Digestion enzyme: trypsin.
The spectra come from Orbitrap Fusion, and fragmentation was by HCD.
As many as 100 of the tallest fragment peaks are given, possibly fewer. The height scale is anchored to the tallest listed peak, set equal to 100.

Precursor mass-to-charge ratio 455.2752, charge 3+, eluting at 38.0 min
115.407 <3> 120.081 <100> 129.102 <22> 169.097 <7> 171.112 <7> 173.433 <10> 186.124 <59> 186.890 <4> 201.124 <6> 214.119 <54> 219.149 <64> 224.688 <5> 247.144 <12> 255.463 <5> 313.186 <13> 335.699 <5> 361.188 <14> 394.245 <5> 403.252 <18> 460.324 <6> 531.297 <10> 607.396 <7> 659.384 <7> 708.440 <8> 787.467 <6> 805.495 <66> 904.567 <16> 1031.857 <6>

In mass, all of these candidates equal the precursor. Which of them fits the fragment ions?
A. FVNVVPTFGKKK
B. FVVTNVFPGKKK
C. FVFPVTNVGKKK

FVNVVPTFGKKK, choice A.

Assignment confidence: 0.99
Labelled peaks: y4 (460.324), y5 (607.396), y6 (708.440), y7 (805.495), y7++ (403.252), y8 (904.567), b2 (247.144), b3 (361.188), y1-H2O (129.102), y7-H2O++ (394.245), a2 (219.149), int GK (186.124), int VN (214.119), int VNV (313.186), int PTFGK (531.297), imm. F (120.081)